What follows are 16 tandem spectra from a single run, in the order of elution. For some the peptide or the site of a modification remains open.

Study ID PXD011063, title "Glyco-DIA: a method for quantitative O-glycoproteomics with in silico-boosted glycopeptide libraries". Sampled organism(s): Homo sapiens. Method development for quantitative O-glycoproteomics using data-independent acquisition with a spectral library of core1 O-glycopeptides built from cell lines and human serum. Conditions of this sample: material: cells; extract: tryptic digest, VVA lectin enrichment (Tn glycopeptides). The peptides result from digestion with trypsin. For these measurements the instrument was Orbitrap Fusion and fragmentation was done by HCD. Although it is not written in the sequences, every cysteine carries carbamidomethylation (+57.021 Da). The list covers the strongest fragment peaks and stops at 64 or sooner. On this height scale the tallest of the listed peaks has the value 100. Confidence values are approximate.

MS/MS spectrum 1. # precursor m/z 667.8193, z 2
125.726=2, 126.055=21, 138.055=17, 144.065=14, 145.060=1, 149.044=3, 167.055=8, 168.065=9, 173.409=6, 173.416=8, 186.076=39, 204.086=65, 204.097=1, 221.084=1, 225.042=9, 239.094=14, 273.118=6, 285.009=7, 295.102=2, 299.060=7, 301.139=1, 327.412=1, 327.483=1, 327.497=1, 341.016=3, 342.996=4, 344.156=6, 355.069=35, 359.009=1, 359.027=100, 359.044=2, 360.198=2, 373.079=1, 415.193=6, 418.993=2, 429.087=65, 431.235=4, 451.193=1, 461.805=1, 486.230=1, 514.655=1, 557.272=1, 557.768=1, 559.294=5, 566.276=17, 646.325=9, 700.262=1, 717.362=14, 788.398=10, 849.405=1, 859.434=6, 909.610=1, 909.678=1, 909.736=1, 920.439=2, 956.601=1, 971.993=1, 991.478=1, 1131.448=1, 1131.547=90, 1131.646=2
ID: SGQAAASQAGGAR, carrying O-linked sugar of composition HexNAc1 (+203.079 Da) at an undetermined site (fairly confident)
Interpreted peaks:
138.06	HexNAc fragment
144.07	HexNAc fragment
145.06	b2
168.07	HexNAc-2H2O
186.08	HexNAc-H2O
204.09	HexNAc
273.12	b3
344.16	b4
360.20	y4
415.19	b5
431.24	y5
486.23	b6
559.29	y6
566.28	Y0^2
646.33	y7
717.36	y8
788.40	y9
859.43	y10
1131.55	Y0

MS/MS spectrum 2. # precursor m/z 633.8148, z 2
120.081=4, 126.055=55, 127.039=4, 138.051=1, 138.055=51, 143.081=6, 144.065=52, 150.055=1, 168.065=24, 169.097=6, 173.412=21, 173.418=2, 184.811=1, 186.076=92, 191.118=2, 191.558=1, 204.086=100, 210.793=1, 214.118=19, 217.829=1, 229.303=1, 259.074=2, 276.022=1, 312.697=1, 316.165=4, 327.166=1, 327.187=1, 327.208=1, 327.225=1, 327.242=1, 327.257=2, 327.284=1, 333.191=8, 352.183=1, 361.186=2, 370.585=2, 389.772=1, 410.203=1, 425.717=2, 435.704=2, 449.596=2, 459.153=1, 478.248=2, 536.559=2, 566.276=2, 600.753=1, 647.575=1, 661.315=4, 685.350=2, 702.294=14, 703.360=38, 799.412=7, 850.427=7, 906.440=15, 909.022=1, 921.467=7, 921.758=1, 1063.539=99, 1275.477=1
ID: AAAFPQTTEK, carrying O-linked sugar of composition HexNAc1 (+203.079 Da) at an undetermined site (fairly confident)
Interpreted peaks:
120.08	immonium F
138.06	HexNAc fragment
143.08	b2
144.07	HexNAc fragment
168.07	HexNAc-2H2O
186.08	HexNAc-H2O
204.09	HexNAc
214.12	b3
316.17	internal AFP
327.17	internal PQT
333.19	a4
352.18	y6^2
361.19	b4
425.72	y7^2
478.25	y4
685.35	y6-H2O
703.36	y6
850.43	y7
921.47	y8
1063.54	Y0

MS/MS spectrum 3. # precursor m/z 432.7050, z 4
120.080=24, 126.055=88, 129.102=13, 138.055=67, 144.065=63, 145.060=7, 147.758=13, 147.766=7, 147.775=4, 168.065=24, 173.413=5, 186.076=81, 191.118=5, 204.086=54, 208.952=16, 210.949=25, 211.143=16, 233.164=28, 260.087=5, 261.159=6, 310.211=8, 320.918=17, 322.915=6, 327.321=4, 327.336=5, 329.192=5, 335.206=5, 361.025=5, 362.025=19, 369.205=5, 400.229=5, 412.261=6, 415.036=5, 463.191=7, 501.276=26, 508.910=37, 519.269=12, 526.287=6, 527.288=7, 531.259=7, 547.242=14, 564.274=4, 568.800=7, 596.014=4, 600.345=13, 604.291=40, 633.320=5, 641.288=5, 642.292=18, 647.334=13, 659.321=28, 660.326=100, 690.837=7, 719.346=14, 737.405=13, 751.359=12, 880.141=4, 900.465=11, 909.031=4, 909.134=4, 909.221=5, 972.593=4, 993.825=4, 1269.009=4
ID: SGDEVHYHVTAGPR + O-linked sugar of composition HexNAc1 (+203.079 Da) (site open) (fairly confident)
Interpreted peaks:
138.06	HexNAc fragment
144.07	HexNAc fragment
145.06	b2
168.07	HexNAc-2H2O
186.08	HexNAc-H2O
204.09	HexNAc
260.09	b3
329.19	y3
369.21	y7^2
400.23	y4
463.19	b8^2
501.28	y5
508.91	Y0^3
519.27	y9^2
568.80	y10^2
600.35	y6
633.32	y11^2
690.84	y12^2
719.35	y13^2
737.41	y7
900.47	y8

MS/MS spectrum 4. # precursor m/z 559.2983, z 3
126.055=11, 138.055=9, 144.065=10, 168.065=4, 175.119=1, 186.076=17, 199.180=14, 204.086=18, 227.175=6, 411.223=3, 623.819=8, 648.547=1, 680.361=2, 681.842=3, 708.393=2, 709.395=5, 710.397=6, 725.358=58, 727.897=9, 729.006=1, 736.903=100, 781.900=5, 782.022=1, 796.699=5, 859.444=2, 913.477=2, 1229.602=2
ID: unknown

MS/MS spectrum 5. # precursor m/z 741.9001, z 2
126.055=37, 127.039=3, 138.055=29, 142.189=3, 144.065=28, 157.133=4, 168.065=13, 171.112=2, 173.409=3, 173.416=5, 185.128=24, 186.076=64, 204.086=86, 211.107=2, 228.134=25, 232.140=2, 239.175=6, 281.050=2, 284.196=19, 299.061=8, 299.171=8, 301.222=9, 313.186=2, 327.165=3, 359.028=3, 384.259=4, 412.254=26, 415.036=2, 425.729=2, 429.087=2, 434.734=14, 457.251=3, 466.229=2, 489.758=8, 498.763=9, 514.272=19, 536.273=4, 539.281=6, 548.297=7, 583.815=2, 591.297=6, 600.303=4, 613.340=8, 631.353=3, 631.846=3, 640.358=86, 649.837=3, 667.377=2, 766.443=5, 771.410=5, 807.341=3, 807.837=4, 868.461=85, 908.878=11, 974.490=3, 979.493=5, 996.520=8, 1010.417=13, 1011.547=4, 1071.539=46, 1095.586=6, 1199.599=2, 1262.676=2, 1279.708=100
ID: IAVQPGT[+203.0794]VGPQGR (fairly confident)
Interpreted peaks:
138.06	HexNAc fragment
144.07	HexNAc fragment
157.13	a2
168.07	HexNAc-2H2O
171.11	internal AV
185.13	b2
186.08	HexNAc-H2O
204.09	HexNAc
228.13	internal VQ
232.14	y2
284.20	b3
299.17	internal AVQ
384.26	a4
412.25	b4
425.73	y9-H2O^2
434.73	y9^2
457.25	y4
489.76	y10-H2O^2
498.76	y10^2
514.27	y5
548.30	y11^2
583.82	y12^2
613.34	y6
640.36	Y0^2
667.38	b7
766.44	b8
771.41	y8
868.46	y9
979.49	y10-NH3
996.52	y10
1095.59	y11
1279.71	Y0

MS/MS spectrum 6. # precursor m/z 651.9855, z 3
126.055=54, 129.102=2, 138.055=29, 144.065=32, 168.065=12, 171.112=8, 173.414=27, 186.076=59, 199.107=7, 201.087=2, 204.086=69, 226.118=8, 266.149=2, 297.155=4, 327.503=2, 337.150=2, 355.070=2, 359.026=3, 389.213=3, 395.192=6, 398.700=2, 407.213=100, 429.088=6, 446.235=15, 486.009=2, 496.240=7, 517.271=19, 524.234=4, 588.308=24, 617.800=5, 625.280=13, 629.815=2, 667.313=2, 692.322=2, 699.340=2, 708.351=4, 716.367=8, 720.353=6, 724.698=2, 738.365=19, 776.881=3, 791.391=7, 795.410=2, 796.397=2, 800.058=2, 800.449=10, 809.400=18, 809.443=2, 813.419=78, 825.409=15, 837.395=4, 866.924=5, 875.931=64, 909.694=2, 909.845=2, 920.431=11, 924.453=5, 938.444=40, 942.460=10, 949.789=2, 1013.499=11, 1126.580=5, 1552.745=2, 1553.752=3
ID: T[+203.0794]PPAEELAEPQAAGGGQK (fairly confident)
Interpreted peaks:
129.10	y1-H2O
138.06	HexNAc fragment
144.07	HexNAc fragment
168.07	HexNAc-2H2O
171.11	a2
186.08	HexNAc-H2O
199.11	b2
201.09	internal AE
204.09	HexNAc
226.12	internal PQ
266.15	internal PPA
297.16	internal PQA
389.21	y4
395.19	internal PPAE
398.70	y9-NH3^2
407.21	y9^2
446.24	y5
496.24	b5
517.27	y6
524.23	internal PPAEE
588.31	y7
625.28	b6
699.34	y8-NH3
716.37	y8
720.35	b7-H2O
738.37	b7
776.88	y16^2
791.39	b8-H2O
796.40	y9-NH3
809.40	b8
813.42	y9
825.41	y17^2
875.93	Y0^2
920.43	b9-H2O
924.45	y10-H2O
938.44	b9
942.46	y10
1013.50	y11
1126.58	y12
1552.75	y16
1553.75	y16 isotope

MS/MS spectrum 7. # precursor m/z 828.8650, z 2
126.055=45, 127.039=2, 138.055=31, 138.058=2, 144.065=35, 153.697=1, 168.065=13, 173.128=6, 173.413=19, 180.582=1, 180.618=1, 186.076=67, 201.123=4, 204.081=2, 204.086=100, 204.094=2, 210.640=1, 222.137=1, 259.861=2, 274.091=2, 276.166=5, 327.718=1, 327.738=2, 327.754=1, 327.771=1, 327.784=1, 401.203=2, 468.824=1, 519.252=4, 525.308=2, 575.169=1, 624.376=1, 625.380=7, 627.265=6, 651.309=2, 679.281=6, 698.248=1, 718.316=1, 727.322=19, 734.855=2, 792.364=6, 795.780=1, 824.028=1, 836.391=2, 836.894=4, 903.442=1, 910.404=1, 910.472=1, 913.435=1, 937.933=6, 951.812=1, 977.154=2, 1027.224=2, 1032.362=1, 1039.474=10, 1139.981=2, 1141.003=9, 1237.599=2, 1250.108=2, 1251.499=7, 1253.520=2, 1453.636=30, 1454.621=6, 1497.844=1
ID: TVTDNMLCAGDTR with O-linked sugar of composition HexNAc1 (+203.079 Da); the site is not settled (fairly confident)
Interpreted peaks:
138.06	HexNAc fragment
144.07	HexNAc fragment
168.07	HexNAc-2H2O
173.13	a2
186.08	HexNAc-H2O
201.12	b2
204.09	HexNAc
276.17	y2
519.25	y5
627.27	y11^2
679.28	y6
727.32	Y0^2
792.36	y7
1253.52	y11
1453.64	Y0

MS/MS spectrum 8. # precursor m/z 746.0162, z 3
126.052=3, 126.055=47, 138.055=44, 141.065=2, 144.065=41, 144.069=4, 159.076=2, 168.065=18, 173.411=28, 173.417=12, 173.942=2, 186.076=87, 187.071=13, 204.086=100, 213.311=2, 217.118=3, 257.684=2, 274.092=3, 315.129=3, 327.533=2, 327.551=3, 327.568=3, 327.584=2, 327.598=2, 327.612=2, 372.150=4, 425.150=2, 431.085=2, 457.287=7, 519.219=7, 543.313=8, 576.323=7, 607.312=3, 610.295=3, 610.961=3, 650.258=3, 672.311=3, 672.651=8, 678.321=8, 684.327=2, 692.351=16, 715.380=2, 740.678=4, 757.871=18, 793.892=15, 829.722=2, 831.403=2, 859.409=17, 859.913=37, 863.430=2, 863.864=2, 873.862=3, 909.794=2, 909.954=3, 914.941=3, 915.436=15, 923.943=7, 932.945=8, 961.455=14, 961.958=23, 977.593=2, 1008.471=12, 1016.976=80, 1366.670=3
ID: no reliable match

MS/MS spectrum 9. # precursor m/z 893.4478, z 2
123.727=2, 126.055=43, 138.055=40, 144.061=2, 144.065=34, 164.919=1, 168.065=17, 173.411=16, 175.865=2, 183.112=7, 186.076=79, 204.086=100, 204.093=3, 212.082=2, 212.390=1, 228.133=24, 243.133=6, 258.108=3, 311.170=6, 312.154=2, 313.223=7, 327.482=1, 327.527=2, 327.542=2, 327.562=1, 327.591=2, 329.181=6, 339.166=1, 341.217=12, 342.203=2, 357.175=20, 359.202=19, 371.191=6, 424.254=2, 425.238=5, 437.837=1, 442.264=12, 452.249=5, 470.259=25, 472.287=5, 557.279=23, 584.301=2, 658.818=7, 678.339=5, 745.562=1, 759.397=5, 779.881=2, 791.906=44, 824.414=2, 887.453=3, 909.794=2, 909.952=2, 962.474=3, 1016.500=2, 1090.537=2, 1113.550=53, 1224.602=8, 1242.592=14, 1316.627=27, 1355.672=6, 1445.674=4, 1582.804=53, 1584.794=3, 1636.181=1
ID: GAVIEPEQGTELPSR + O-linked sugar of composition HexNAc1 (+203.079 Da) (site open) (fairly confident)
Interpreted peaks:
138.06	HexNAc fragment
144.07	HexNAc fragment
168.07	HexNAc-2H2O
186.08	HexNAc-H2O
204.09	HexNAc
228.13	b3
243.13	internal IE
258.11	internal EQ
313.22	a4
341.22	b4
342.20	internal VIE
359.20	y3
442.26	a5
452.25	b5-H2O
470.26	b5
472.29	y4
557.28	y10^2
584.30	y5-NH3
678.34	y12^2
759.40	y7
791.91	Y0^2
824.41	b8
887.45	y8
1016.50	y9
1113.55	y10
1224.60	b12
1242.59	y11
1355.67	y12
1582.80	Y0

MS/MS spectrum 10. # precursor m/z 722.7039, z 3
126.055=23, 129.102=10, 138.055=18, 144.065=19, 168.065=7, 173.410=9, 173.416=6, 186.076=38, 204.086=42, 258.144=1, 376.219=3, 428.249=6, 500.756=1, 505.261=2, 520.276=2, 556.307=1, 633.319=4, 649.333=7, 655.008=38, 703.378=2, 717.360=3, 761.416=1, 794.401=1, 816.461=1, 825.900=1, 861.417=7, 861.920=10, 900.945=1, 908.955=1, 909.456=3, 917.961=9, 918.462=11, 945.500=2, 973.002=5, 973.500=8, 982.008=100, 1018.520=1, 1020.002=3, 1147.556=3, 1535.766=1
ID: KLADQFLEEQKQET[+203.0794]QK (fairly confident)
Interpreted peaks:
129.10	y1-H2O
138.06	HexNAc fragment
144.07	HexNAc fragment
168.07	HexNAc-2H2O
186.08	HexNAc-H2O
204.09	HexNAc
258.14	y2-NH3
376.22	y3
428.25	b4
500.76	y8-H2O^2
505.26	y4
556.31	b5
633.32	y5
655.01	Y0^3
703.38	b6
761.42	y6
794.40	b13^2
816.46	b7
825.90	y13^2
861.42	y14^2
861.92	y14^2 isotope
908.96	b15^2
917.96	y15^2
918.46	y15^2 isotope
945.50	b8
982.01	Y0^2
1018.52	y8
1147.56	y9
1535.77	y12

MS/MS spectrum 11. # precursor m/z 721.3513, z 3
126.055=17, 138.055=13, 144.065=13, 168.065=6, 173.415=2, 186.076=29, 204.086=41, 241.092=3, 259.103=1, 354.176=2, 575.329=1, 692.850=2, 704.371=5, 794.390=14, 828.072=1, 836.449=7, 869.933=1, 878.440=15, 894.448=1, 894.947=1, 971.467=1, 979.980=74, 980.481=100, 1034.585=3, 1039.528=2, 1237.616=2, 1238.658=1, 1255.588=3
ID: no peptide assigned

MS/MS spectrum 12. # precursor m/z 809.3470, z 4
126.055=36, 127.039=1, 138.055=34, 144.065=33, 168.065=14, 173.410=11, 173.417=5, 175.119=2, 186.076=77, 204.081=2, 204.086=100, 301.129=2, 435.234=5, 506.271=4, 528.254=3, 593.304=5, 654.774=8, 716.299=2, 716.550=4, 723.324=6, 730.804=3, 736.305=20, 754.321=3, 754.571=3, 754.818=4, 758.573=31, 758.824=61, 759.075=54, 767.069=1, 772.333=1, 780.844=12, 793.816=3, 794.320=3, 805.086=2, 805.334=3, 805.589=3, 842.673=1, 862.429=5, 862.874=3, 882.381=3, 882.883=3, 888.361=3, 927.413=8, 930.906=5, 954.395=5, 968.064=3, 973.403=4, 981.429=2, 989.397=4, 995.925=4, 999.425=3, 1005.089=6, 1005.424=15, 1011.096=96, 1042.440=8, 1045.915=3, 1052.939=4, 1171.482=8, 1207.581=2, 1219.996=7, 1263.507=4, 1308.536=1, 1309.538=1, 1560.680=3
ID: LGPTHSPNHNFQDDYHEDGFCQPYR plus O-linked sugar of composition HexNAc1 (+203.079 Da), site not determined (fairly confident)
Interpreted peaks:
138.06	HexNAc fragment
144.07	HexNAc fragment
168.07	HexNAc-2H2O
175.12	y1
186.08	HexNAc-H2O
204.09	HexNAc
301.13	internal YH
435.23	y3
506.27	b5
528.25	b10^2
593.30	b6
654.77	y10^2
723.32	y5
736.31	y11^2
758.57	Y0^4
758.82	Y0^4 isotope
759.08	Y0^4 2nd isotope
772.33	b14-NH3^2
780.84	b14^2
793.82	y12^2
794.32	y12^2 isotope
842.67	y20^3
888.36	y21^3
927.41	y7
930.91	b16^2
954.40	y23^3
973.40	y24^3
1011.10	Y0^3
1042.44	y8
1045.92	y16^2
1052.94	b18^2
1171.48	y9
1220.00	y19^2
1263.51	y20^2
1308.54	y10
1309.54	y10 isotope
1560.68	b14

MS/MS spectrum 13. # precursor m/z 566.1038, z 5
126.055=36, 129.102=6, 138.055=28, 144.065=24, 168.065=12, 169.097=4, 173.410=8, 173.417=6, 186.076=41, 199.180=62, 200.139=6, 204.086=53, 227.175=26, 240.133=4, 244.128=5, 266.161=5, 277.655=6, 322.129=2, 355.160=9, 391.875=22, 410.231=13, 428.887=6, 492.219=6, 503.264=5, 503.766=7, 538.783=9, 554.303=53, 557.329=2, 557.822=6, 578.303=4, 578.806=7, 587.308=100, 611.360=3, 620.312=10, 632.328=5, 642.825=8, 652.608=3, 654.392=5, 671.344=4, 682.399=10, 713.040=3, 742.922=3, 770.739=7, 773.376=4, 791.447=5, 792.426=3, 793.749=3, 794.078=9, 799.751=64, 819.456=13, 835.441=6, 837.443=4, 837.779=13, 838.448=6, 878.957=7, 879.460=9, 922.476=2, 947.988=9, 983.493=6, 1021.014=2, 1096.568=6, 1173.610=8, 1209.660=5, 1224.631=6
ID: unassigned

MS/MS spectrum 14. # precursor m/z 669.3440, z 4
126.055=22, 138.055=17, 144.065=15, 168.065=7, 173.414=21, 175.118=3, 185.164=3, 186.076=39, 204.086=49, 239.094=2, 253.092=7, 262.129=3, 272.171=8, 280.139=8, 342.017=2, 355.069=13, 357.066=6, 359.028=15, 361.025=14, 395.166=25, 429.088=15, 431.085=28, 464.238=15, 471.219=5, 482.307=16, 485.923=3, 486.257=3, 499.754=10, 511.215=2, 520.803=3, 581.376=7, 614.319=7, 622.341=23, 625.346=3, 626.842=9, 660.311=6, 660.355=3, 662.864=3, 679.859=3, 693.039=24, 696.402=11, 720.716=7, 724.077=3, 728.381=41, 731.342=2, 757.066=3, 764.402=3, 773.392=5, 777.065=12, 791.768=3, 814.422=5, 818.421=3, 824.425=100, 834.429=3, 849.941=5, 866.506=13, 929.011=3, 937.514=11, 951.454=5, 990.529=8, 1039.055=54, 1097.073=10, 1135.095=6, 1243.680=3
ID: unassigned

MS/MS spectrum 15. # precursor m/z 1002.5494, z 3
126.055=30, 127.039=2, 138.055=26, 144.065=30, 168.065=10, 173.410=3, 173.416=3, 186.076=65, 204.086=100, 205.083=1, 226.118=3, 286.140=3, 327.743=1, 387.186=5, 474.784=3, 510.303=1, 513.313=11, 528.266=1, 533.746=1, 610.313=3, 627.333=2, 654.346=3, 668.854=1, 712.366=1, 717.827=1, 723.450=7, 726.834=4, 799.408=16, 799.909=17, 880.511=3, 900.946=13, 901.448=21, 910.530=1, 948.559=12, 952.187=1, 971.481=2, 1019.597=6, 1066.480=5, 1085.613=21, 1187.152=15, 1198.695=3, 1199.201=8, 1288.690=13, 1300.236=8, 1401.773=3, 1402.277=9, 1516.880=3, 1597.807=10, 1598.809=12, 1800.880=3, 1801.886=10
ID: no reliable match

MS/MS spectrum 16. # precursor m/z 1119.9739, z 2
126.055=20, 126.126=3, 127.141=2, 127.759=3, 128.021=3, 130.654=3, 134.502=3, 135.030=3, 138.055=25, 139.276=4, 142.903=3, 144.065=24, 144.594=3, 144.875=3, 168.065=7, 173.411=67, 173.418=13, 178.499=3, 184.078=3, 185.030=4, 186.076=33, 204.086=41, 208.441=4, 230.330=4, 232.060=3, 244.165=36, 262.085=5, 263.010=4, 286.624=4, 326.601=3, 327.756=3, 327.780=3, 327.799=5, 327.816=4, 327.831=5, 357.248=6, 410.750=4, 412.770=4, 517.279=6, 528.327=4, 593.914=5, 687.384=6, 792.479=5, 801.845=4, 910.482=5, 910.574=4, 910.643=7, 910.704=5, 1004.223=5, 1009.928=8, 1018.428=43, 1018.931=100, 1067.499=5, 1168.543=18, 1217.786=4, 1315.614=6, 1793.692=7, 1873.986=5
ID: TCSENEFTCGYGLCIPK plus O-linked sugar of composition HexNAc1 (+203.079 Da), site not determined (fairly confident)
Interpreted peaks:
138.06	HexNAc fragment
144.07	HexNAc fragment
168.07	HexNAc-2H2O
186.08	HexNAc-H2O
204.09	HexNAc
244.17	y2
262.09	b2
357.25	y3
517.28	y4
687.38	y6
1018.43	Y0^2
1018.93	Y0^2 isotope
1067.50	y9
1168.54	y10
1315.61	y11